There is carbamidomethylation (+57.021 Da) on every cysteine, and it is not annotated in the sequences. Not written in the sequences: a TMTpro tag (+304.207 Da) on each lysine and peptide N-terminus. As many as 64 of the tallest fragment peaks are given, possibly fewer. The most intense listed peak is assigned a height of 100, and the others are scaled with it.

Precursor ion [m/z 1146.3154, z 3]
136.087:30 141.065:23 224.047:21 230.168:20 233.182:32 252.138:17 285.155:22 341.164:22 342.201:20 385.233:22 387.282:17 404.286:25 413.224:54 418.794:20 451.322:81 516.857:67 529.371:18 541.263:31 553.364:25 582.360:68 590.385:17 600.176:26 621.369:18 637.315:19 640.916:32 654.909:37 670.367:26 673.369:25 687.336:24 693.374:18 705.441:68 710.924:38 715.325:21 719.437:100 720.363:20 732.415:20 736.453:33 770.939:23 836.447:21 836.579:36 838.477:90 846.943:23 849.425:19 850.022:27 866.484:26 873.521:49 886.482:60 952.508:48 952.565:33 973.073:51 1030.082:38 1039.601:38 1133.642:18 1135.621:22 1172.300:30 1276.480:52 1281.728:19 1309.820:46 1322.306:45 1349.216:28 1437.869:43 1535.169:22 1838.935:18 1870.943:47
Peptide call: VKPVFEEPPNPTNVEISLQQMK
Probability: 90%
Competing matches: none close
Mods: only the fixed ones
Elemental formula: C137[13C]21H257N31[15N]6O44S
Calculated monoisotopic mass: 3435.9257 Da
Precursor mass error: -0.4 ppm
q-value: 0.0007
Protein: Tropomodulin-2 (TMOD2, Q9NZR1)
Position in protein: 172-193
Protein's organism: Homo sapiens
Order not fixed by the main ion series: P3-V4, P8-N10, P11-L18
Ion assignments: 719.44 [b7(2+)], 838.48 [y4], 451.32 [y1], 582.36 [y2], 516.86 [b4(2+)], 873.52 [b10(2+)], 1437.87 [b7], 710.92 [b7-NH3(2+)], 654.91 [b6(2+)], 836.58 [b2], 541.26 [int PTNVE], 404.29 [b1], 342.20 [int VEI], 418.79 [b2(2+)], 590.39 [b5(2+)]

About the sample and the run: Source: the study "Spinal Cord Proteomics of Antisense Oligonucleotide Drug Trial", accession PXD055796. The origin of the sample is Homo sapiens. Recorded for this sample: run type: fraction series; material: spinal cord tissue; extract: high-pH reversed-phase peptide fraction; fraction: 23. Peptides were produced with trypsin as the protease. Mass spectrometer Orbitrap Astral, fragmentation HCD.